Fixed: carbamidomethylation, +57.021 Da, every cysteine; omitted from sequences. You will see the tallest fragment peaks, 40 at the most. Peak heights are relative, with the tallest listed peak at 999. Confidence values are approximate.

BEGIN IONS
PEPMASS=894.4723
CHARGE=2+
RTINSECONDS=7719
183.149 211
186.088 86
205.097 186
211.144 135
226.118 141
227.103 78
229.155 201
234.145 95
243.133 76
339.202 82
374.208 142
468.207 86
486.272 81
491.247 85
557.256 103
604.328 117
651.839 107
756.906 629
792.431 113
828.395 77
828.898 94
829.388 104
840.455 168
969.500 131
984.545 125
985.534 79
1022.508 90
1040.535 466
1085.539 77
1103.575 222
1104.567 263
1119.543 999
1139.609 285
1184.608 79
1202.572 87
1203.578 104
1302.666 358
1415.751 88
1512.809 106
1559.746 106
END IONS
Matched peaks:
| m/z | ion |
|---|---|
| 234.145 | y2+ |
| 491.247 | y4+ |
| 604.328 | y5+ |
| 840.455 | y7+ |
| 969.500 | y8+ |
| 1040.535 | y9+ |
| 1139.609 | y10+ |
| 1302.666 | y11+ |
| 651.839 | y11++ |
| 1415.751 | y12+ |
| 1512.809 | y13+ |
| 756.906 | y13++ |
| 792.431 | y14++ |
| 205.097 | b2+ |
| 486.272 | b5+ |
| 1085.539 | b10+ |
| 1184.608 | b11+ |
| 183.149 | PI-CO internal |
| 211.144 | PI internal |
| 226.118 | GAP internal |
| 243.133 | LE internal |
| 339.202 | GAPI internal |
| 374.208 | PIY internal |
Interpretation: FGAPIYVAEHVLEQSK (very high)
Formula: C83H126N20O24 | Calculated mass: 1786.9254 Da | Mass error: +2.6 ppm | Intensity explained: 58% | Bonds covered: 12 of 15 | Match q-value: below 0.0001 | Protein: BFN domain-containing protein (aq_283, O66637) | Residues: 118-133 | Measured neutral mass: 1786.930 Da

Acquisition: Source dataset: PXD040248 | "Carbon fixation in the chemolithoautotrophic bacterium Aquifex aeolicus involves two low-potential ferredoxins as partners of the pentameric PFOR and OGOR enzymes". The analysed material came from Aquifex aeolicus. Experimental condition: strain: VF5; material: cells; medium: SME mineral medium with thiosulfate under H2/CO2; time: late exponential phase; extract: total protein extract (5% SDS), S-Trap digestion. Digestion: trypsin. MS instrument: Q Exactive | fragmentation: HCD.